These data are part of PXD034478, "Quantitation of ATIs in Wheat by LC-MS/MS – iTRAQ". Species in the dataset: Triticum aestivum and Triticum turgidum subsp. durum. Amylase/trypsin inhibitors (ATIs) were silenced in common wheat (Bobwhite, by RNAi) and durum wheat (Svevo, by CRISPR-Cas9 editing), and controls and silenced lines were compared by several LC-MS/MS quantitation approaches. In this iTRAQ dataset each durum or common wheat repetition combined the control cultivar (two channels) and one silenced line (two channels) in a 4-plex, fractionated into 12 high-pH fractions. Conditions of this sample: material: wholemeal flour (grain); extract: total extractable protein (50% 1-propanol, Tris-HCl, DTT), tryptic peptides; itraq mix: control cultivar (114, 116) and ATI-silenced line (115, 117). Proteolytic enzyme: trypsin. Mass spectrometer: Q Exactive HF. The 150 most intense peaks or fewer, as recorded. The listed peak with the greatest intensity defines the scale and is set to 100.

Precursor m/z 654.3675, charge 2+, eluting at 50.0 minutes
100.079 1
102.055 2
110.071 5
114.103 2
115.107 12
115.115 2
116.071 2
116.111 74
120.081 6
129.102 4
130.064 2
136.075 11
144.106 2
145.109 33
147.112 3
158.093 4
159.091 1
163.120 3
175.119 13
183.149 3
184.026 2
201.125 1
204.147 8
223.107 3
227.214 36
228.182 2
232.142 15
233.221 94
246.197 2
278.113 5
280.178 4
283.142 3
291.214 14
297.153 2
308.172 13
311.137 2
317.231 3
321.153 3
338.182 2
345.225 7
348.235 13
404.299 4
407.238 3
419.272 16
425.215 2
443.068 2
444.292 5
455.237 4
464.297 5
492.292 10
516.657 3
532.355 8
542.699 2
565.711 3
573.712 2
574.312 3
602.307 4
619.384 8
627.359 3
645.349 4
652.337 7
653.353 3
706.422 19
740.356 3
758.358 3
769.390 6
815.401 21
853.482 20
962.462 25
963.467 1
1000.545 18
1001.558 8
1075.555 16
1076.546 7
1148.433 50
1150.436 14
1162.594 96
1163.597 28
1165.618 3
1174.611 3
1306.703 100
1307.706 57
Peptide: [+144.1021]-YFFSSLAGK[+144.1021]
ID confidence: 0.99
Next best: none close
Elemental formula: C58[13C]6H94N12[15N]2O15 | Theoretical neutral mass: 1306.7165 Da | Error: +3.0 ppm | Matched intensity: 28% | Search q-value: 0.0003 | Residues whose order the peaks leave open: none
Peak identities: 114.103: reporter ion, 115.107: reporter ion, 115.115: reporter ion, 116.111: reporter ion, 120.081: F immonium, 136.075: Y immonium, 145.109: intact tag, 280.178: a1+, 291.214: y1+, 308.172: b1+, 348.235: y2+, 419.272: y3+, 455.237: b2+, 532.355: y4+, 574.312: a3+, 602.307: b3+, 619.384: y5+, 645.349: precursor-H2O++, 706.422: y6+, 758.358: b5-H2O+, 853.482: y7+, 1000.545: y8+
Likely also present: [+144.1021]-SLFYNLSYR, charge 2, m/z 653.85; its peaks: 175.119: y1+, 338.182: y2+, 345.225: b2+, 425.215: y3+, 492.292: b3+, 652.337: y5+, 815.401: y6+, 962.462: y7+, 1075.555: y8+